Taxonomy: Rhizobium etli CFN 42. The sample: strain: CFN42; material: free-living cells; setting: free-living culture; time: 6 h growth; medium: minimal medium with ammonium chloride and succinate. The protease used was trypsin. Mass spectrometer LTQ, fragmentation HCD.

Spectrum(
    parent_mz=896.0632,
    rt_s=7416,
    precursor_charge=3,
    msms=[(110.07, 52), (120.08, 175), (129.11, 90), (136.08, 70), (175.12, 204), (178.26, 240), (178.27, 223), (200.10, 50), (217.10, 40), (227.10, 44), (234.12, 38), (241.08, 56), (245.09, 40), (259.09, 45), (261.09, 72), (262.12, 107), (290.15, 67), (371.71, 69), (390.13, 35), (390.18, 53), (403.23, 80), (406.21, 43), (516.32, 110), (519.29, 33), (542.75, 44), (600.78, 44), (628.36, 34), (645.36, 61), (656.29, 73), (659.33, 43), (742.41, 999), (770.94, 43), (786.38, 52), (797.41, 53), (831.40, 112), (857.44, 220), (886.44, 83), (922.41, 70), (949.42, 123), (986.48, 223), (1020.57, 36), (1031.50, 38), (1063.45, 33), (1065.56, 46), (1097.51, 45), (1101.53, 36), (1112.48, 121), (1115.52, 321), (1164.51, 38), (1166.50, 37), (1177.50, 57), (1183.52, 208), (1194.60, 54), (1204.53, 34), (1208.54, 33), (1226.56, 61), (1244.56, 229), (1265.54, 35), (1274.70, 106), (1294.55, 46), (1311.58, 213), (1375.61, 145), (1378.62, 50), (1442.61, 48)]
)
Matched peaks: 175.12 y1; 290.15 y2; 403.23 y3; 516.32 y4; 645.36 y5; 742.41 y6; 371.71 y6^2; 857.44 y7; 986.48 y8; 1115.52 y9; 1244.56 y10; 1375.61 y11; 262.12 b2; 390.18 b3; 949.42 b8; 1112.48 b9; 1183.52 b10; 1311.58 b11; 656.29 b11^2; 1442.61 b12; 1097.51 y9-H2O; 1226.56 y10-H2O; 1204.53 y20-NH3^2; 245.09 b2-NH3; 1166.50 b10-NH3; 1294.55 b11-NH3; 234.12 a2; 200.10 AQ internal; 227.10 PE internal; 241.08 EE-H2O internal; 259.09 EE internal; 261.09 ME internal; 390.13 MEE internal; 110.07 imm H; 120.08 imm F; 136.08 imm Y
Potential peptides:
  FNQSTAHYYAQMEEEDPELLDR	0.99
Formula: C116H168N30O42S | Calculated mass: 2685.1653 Da | Error: +0.9 ppm | Share of listed intensity explained: 72% | Bond coverage: 16 of 21 | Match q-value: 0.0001 | Species: Rhizobium etli | Precursor neutral mass: 2685.168 Da